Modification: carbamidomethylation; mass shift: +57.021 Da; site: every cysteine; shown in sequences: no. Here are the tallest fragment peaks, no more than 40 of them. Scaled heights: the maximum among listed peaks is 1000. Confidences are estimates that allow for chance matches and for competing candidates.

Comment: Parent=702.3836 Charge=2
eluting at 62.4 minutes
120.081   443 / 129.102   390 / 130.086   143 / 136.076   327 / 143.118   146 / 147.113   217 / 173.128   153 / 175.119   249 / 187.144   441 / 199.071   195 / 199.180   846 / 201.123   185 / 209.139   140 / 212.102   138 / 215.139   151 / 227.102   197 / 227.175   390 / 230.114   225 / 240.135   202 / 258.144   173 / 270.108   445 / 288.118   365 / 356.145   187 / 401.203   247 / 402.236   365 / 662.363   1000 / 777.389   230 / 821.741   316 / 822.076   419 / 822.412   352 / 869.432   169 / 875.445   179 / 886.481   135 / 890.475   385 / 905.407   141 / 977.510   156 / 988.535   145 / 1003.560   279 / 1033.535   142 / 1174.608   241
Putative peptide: DTALLLDPNIYR
Conf.: 99%
Elemental formula: C63H102N16O20; Calculated monoisotopic mass: 1402.7456 Da; Precursor error: +5.0 ppm; Cleavages seen: 6 of 11; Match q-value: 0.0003; Source protein: Zinc finger protein AEBP2 (AEBP2, Q6ZN18); Observed mass: 1402.753 Da; Residues whose order the peaks leave open: D1-A3, P8-Y11
Peak annotations: 136.076 -> immonium Y, 175.119 -> y1, 199.071 -> b2-H2O, 270.108 -> b3-H2O, 288.118 -> b3, 401.203 -> b4, 662.363 -> y5, 777.389 -> y6, 890.475 -> y7, 1003.560 -> y8

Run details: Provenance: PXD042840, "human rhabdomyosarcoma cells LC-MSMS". In terms of species, the sample is from Homo sapiens. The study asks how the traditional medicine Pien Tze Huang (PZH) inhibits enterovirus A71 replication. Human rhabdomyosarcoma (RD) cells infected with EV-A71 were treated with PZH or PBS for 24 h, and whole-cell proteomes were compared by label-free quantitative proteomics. Digest: trypsin. MS/MS on Q Exactive HF, fragmentation by HCD.